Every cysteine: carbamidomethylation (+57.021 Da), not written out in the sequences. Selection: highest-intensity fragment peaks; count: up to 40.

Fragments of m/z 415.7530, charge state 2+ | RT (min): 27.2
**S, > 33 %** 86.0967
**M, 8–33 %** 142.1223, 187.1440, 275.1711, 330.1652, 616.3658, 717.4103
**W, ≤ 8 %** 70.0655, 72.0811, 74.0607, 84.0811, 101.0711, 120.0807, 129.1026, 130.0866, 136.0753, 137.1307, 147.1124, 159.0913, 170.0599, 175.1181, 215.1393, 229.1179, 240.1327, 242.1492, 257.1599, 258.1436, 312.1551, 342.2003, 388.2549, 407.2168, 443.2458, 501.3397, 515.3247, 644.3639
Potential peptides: {"ITDLLQK": 0.99}
Mods: none
Chemical formula: C37H67N9O12
Calculated mass: 829.4909 Da
Matched intensity: 85%
Backbone bonds with an ion: 6 of 6
Protein match: Curved DNA-binding protein (SMACR_01860, A0A8S8ZYR5)
Residues the ladder does not order: none
Fragment matches: {"86.0967": "immonium L/I", "187.1440": "a2", "717.4103": "y6", "616.3658": "y5", "330.1652": "b3", "275.1711": "y2", "215.1393": "b2", "501.3397": "y4", "258.1436": "y2-NH3", "388.2549": "y3", "257.1599": "y2-H2O", "129.1026": "y1-H2O", "229.1179": "DL internal", "147.1124": "y1", "242.1492": "LQ internal", "443.2458": "b4", "342.2003": "DLL internal", "312.1551": "b3-H2O", "84.0811": "immonium K-NH3", "74.0607": "immonium T", "101.0711": "immonium Q", "130.0866": "y1-NH3"}

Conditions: In terms of species, the sample is from Sordaria macrospora. Sample conditions: strain: R19027 (wild type); genotype: wild type; genome: PRJNA391581; material: mycelium; time: 7 days; medium: BMM liquid medium; method: trypsin digestion, pH 8. Proteins were cut into peptides with trypsin.